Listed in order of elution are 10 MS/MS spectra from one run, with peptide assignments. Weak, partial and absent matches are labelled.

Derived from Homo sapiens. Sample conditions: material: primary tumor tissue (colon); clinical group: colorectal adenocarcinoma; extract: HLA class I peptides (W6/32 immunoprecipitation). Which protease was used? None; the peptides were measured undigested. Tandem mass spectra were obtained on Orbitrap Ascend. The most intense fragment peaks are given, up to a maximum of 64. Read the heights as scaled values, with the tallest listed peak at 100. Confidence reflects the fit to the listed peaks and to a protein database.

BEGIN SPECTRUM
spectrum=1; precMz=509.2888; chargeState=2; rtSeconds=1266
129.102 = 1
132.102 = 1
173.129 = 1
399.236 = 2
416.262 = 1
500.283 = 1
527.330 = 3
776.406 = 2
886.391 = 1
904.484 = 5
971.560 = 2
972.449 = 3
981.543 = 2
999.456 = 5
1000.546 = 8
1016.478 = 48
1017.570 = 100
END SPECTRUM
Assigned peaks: {"132.102": "y1+", "399.236": "b3+", "527.330": "b4+", "500.283": "precursor-H2O++", "1017.570": "precursor+"}
Possible peptides:
#1 REIKSSQGL	90%
Mods: none | Elemental formula: C42H76N14O15 | Theoretical neutral mass: 1016.5615 Da | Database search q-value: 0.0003 | Stretches of unproven order: R1-I3, S5-G8

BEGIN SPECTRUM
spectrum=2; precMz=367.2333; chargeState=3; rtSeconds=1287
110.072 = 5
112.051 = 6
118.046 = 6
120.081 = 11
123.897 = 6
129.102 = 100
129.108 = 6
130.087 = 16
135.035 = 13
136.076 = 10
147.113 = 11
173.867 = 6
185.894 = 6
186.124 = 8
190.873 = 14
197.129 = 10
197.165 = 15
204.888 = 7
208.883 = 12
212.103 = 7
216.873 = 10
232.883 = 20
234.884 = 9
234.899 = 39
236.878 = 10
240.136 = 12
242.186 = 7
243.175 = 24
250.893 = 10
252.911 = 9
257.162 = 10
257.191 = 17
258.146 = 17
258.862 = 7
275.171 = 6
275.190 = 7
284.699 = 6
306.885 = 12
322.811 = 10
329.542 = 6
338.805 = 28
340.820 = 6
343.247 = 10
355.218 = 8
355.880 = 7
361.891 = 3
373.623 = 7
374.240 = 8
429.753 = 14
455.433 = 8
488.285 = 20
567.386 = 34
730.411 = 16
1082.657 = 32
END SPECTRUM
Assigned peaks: {"147.113": "y1+", "275.171": "y2+", "374.240": "y3+", "488.285": "y4+", "730.411": "y6+", "429.753": "y7++", "242.186": "b2+", "129.102": "y1-H2O+", "130.087": "y1-NH3+", "257.162": "y2-H2O+", "258.146": "y2-NH3+", "355.218": "b6-NH3++"}
Possible peptides:
#1 KIKEINVQK	99%
Mods: none | Elemental formula: C49H90N14O14 | Theoretical neutral mass: 1098.6761 Da | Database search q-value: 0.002 | Stretches of unproven order: K1-I2, E4-I5

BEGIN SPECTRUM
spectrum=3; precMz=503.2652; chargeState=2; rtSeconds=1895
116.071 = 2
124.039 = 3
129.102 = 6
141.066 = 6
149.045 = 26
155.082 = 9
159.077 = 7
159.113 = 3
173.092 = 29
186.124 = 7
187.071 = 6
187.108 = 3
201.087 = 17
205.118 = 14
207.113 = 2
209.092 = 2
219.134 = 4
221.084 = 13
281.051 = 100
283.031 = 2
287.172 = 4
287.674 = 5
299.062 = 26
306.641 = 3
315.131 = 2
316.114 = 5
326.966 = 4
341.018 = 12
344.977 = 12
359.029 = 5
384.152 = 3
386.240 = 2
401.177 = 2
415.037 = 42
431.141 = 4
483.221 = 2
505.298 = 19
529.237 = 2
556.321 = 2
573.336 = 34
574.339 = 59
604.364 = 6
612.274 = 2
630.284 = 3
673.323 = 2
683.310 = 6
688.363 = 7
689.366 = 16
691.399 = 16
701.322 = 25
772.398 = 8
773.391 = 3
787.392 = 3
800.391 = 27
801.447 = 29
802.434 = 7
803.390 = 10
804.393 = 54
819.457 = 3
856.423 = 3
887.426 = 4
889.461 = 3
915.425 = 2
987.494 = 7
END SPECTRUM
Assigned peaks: {"219.134": "y2+", "505.298": "y5+", "604.364": "y6+", "691.399": "y7+", "819.457": "y8+", "187.071": "b2+", "315.131": "b3+", "787.392": "b8+", "801.447": "y8-H2O+", "802.434": "y8-NH3+", "384.152": "b4-H2O+", "483.221": "b5-H2O+", "856.423": "b9-H2O+", "159.077": "a2+"}
Possible peptides:
#1 GEQSVGKTSL	70%
#2 GEQSVGKTSI	20%
Looks chimeric with: AEDDPSRTL [z=2] - b2+ 201.087, b3+ 316.114, b4+ 431.141, y5+ 573.336, y6+ 688.363, y7+ 803.390

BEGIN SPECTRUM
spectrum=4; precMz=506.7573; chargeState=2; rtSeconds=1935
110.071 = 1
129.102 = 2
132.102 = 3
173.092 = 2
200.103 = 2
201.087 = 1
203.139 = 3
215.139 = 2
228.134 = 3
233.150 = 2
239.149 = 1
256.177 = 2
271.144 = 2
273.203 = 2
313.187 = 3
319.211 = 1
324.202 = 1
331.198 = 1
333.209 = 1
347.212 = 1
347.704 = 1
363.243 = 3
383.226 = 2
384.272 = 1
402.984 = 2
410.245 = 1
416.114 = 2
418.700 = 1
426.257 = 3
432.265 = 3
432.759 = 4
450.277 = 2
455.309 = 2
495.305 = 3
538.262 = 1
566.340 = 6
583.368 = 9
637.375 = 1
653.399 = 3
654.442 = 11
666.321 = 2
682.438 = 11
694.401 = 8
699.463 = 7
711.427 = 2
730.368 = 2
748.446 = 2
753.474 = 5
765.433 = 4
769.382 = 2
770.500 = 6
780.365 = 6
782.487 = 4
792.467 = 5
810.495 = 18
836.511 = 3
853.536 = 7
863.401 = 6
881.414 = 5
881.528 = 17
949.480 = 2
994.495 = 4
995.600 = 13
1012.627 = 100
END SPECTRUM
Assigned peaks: {"132.102": "y1+", "233.150": "y2+", "201.087": "b2+", "538.262": "b5+", "666.321": "b6+", "780.365": "b7+", "881.414": "b8+", "215.139": "y2-H2O+", "863.401": "b8-H2O+", "173.092": "a2+", "110.071": "imm. H"}
Possible peptides:
#1 AELHSQNTL	90%
Mods: none | Elemental formula: C42H69N13O16 | Theoretical neutral mass: 1011.4985 Da | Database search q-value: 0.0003 | Stretches of unproven order: A1-E2, L3-S5
Looks chimeric with: RVKAQVQAL [z=2] - y2+ 203.139, b2+ 256.177, y3+ 331.198, b3+ 384.272, b4+ 455.309, b5+ 583.368, b6+ 682.438, b7+ 810.495, b8+ 881.528

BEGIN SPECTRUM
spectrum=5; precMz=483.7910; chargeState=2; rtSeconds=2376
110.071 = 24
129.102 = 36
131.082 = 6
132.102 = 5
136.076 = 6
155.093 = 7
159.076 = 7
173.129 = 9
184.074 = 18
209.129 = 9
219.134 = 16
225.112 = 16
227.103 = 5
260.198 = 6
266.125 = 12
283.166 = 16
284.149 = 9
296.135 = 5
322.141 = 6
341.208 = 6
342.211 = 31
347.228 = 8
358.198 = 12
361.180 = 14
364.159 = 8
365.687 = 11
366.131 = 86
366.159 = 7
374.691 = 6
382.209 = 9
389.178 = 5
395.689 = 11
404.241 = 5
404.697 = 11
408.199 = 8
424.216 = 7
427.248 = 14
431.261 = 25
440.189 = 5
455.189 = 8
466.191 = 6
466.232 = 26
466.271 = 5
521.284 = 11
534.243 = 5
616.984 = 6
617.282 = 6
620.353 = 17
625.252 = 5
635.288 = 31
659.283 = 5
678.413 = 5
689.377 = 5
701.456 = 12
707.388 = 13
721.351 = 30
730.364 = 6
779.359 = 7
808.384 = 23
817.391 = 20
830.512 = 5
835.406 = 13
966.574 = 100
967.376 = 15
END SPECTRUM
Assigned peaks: {"132.102": "y1+", "260.198": "y2+", "347.228": "y3+", "701.456": "y7+", "266.125": "b2+", "408.199": "b4+", "521.284": "b5+", "620.353": "b6+", "707.388": "b7+", "689.377": "b7-H2O+", "966.574": "precursor+", "110.071": "imm. H"}
Possible peptides:
#1 HQAAIVSKI	90%
Mods: none | Elemental formula: C43H75N13O12 | Theoretical neutral mass: 965.5658 Da | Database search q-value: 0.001 | Stretches of unproven order: H1-Q2

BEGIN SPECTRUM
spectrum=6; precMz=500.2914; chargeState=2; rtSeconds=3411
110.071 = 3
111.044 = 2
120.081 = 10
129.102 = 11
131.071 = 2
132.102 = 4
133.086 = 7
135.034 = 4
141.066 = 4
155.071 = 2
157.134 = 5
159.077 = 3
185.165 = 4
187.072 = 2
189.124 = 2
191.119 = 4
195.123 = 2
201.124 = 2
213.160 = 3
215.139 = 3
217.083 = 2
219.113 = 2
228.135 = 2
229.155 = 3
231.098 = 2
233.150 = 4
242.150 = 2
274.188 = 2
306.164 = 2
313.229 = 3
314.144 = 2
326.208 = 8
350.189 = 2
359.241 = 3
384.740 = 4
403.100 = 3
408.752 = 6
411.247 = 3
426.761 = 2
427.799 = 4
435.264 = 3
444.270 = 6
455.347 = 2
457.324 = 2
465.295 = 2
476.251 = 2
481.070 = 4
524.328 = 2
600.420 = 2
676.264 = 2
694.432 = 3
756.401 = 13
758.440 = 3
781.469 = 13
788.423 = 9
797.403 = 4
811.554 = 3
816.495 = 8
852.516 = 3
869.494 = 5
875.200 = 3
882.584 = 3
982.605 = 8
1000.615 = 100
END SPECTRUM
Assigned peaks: {"274.188": "y2+", "411.247": "y3+", "524.328": "y4+", "694.432": "y6+", "781.469": "y7+", "426.761": "y8++", "219.113": "b2+", "476.251": "b5+", "191.119": "a2+", "110.071": "imm. H", "120.081": "imm. F"}
Possible peptides:
#1 FASGLIHRV	90%
Mods: none | Elemental formula: C46H74N14O11 | Theoretical neutral mass: 998.5661 Da | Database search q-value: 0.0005 | Stretches of unproven order: G4-L5, R8-V9

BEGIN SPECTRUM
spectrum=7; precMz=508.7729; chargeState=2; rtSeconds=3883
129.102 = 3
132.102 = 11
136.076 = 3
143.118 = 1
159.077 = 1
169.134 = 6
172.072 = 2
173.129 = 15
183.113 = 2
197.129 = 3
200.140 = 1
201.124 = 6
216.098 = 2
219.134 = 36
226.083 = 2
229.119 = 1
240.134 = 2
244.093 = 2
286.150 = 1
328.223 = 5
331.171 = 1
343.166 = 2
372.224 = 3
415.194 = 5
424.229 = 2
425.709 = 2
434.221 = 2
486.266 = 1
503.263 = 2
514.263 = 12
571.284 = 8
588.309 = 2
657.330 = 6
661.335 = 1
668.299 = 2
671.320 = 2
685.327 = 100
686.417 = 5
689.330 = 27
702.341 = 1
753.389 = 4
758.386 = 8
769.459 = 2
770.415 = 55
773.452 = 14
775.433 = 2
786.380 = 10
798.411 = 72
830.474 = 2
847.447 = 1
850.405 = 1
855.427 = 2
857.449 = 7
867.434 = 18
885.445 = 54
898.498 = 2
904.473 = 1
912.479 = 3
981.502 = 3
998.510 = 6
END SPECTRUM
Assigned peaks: {"132.102": "y1+", "219.134": "y2+", "286.150": "b2+", "415.194": "b3+", "514.263": "b4+", "571.284": "b5+", "685.327": "b6+", "343.166": "b6++", "798.411": "b7+", "885.445": "b8+", "201.124": "y2-H2O+", "668.299": "b6-NH3+", "867.434": "b8-H2O+", "434.221": "b8-H2O++", "486.266": "a4+", "657.330": "a6+", "770.415": "a7+", "857.449": "a8+", "172.072": "internal GN", "229.119": "internal EV"}
Possible peptides:
#1 REEVGNISI	99%
Mods: none | Elemental formula: C42H73N13O16 | Theoretical neutral mass: 1015.5298 Da | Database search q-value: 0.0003 | Stretches of unproven order: R1-E2

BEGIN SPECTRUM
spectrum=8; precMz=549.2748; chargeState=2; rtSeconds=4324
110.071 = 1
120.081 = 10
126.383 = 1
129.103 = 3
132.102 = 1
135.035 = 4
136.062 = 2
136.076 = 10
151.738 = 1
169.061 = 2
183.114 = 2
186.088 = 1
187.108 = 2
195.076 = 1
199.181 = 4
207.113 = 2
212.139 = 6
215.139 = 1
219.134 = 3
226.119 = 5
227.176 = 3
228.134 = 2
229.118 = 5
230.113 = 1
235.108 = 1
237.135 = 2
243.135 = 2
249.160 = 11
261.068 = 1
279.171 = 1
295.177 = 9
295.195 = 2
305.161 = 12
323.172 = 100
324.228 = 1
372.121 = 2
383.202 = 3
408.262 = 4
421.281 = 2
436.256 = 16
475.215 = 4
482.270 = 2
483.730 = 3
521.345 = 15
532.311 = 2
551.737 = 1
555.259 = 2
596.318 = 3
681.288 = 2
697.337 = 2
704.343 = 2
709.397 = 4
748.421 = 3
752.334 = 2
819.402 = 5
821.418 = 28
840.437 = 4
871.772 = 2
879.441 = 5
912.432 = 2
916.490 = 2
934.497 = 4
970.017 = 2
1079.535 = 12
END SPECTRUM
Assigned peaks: {"132.102": "y1+", "383.202": "y3+", "482.270": "y4+", "596.318": "y5+", "709.397": "y6+", "840.437": "y7+", "483.730": "b8++", "228.134": "y2-H2O+", "229.118": "y2-NH3+", "372.121": "b3-NH3+", "697.337": "b6-H2O+", "475.215": "b8-NH3++", "230.113": "a2+", "110.071": "imm. H"}
Possible peptides:
#1 QEMLNVHNL	90%
Mods: none | Elemental formula: C46H76N14O15S | Theoretical neutral mass: 1096.5335 Da | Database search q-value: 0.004 | Stretches of unproven order: Q1-E2, H7-N8

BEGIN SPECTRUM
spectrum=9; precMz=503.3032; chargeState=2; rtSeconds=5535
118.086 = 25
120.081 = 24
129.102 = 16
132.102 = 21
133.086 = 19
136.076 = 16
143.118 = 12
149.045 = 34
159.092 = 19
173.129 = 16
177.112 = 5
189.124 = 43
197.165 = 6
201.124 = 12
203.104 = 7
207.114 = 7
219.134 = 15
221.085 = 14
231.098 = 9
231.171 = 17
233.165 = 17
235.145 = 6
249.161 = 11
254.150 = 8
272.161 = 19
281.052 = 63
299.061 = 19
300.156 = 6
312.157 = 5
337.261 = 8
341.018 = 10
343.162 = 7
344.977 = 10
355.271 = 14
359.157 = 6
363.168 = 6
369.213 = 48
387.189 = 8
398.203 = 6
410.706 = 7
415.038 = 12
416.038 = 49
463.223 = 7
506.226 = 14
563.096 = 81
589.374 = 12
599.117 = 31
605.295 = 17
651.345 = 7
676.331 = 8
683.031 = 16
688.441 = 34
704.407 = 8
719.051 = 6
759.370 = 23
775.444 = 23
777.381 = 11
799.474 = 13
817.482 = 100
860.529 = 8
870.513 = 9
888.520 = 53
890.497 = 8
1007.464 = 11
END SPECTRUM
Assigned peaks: {"118.086": "y1+", "189.124": "y2+", "355.271": "b3+", "589.374": "b5+", "688.441": "b6+", "817.482": "b7+", "888.520": "b8+", "300.156": "y3-H2O+", "337.261": "b3-H2O+", "799.474": "b7-H2O+", "870.513": "b8-H2O+", "860.529": "a8+", "387.189": "internal SVEA", "463.223": "internal FSVE", "120.081": "imm. F"}
Possible peptides:
#1 KLIFSVEAV	99%
Mods: none | Elemental formula: C48H80N10O13 | Theoretical neutral mass: 1004.5906 Da | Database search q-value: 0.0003 | Stretches of unproven order: K1-I3, F4-S5
Looks chimeric with: TEQFVATVL [z=2] - y1+ 132.102, b2+ 231.098, y2+ 231.171, b3+ 359.157, b4+ 506.226, b5+ 605.295, b6+ 676.331, b7+ 777.381

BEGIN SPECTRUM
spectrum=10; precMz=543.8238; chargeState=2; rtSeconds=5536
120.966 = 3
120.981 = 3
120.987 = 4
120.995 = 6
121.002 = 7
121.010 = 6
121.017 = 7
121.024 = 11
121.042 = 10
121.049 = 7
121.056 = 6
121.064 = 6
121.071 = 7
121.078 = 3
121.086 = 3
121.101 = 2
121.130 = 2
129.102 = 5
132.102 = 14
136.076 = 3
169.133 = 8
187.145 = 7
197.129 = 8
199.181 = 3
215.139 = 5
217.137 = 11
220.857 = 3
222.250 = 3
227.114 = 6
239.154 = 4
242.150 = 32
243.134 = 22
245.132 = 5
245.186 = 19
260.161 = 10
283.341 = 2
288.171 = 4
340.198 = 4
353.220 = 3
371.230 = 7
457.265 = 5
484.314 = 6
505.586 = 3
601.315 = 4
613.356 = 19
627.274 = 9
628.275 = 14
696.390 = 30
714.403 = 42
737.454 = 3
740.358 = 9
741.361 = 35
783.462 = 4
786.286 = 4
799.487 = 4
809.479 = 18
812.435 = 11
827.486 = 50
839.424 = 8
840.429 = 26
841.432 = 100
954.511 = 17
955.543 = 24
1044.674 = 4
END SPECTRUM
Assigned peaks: {"132.102": "y1+", "260.161": "y2+", "371.230": "b3+", "484.314": "b4+", "613.356": "b5+", "714.403": "b6+", "827.486": "b7+", "955.543": "b8+", "242.150": "y2-H2O+", "243.134": "y2-NH3+", "457.265": "y4-NH3+", "353.220": "b3-H2O+", "696.390": "b6-H2O+", "809.479": "b7-H2O+", "799.487": "a7+"}
Possible peptides:
#1 KEILETIQL	99%
Mods: none | Elemental formula: C49H87N11O16 | Theoretical neutral mass: 1085.6332 Da | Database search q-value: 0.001 | Stretches of unproven order: K1-I3